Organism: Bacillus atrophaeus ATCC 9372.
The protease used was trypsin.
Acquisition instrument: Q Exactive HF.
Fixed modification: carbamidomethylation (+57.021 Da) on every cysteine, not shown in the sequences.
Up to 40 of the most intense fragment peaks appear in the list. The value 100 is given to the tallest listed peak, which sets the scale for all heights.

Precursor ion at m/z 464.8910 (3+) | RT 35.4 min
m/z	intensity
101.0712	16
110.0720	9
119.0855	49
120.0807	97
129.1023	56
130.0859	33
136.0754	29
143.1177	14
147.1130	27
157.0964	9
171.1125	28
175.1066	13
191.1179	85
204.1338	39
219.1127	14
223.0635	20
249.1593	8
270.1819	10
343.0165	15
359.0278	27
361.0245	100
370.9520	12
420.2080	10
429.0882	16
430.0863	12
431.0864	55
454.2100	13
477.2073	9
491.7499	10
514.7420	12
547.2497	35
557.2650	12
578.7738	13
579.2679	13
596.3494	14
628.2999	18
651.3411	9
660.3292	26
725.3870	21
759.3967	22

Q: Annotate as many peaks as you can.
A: 147.1130 [y_1]; 204.1338 [y_2]; 420.2080 [y_4]; 557.2650 [y_5]; 628.2999 [y_6]; 219.1127 [b_2]; 129.1023 [y_1-H2O]; 130.0859 [y_1-NH3]; 514.7420 [y_10-H2O(2+)]; 578.7738 [y_11-H2O(2+)]; 579.2679 [y_11-NH3(2+)]; 191.1179 [a_2]; 101.0712 [imm(Q)]; 110.0720 [imm(H)]; 120.0807 [imm(F)]

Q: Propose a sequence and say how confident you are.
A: AFQGTM(ox)LAHTDGK [0.99]

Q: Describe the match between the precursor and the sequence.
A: m/z (calc) = 464.8907; error = +0.6 ppm.

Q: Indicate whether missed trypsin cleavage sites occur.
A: None.

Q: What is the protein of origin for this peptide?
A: Glucose-6-phosphate isomerase (pgi, A0ABM5M0D8), residues 365 to 377.

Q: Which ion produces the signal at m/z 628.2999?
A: It is y_6 at m/z 628.2999: the last 6 residues (AHTDGK), charge 1+.